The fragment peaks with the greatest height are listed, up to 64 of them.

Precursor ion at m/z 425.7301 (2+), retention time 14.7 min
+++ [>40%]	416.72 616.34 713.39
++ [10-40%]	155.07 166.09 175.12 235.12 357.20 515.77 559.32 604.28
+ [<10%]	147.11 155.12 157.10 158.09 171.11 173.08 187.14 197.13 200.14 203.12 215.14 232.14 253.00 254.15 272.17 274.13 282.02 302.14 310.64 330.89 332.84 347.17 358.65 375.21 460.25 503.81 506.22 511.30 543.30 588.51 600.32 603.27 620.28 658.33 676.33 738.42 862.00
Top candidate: HPGVIGDR - 99%
Elemental formula: C36H59N13O11 | Error: -0.1 ppm | Matched intensity: 66% | Bond coverage: 6 of 7
Matched peaks: 157.10: GV internal | 158.09: y1-NH3 | 171.11: IG internal | 175.12: y1 | 235.12: b2 | 254.15: PGV internal | 274.13: b3-H2O | 347.17: y3 | 357.20: y7²⁺ | 416.72: prec-H2O²⁺ | 460.25: y4 | 543.30: b6-H2O | 559.32: y5 | 616.34: y6 | 658.33: b7-H2O | 713.39: y7

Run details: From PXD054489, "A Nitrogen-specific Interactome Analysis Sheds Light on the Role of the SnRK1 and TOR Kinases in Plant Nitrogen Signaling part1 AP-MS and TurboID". The sample derives from Arabidopsis thaliana. AP-MS: IgG magnetic bead purification of GSrhino baits, on-bead Trypsin/Lys-C digest. PL-MS: TurboID biotinylation, streptavidin enrichment under denaturing conditions, on-bead digest plus acid elution. Nano-LC on 50 cm µPAC C18 column, Q Exactive DDA top5, positive mode. Sample conditions: strain: PSB-D cell culture; material: cell suspension culture cells. Digestion was done with trypsin. Analysis was carried out on Q Exactive.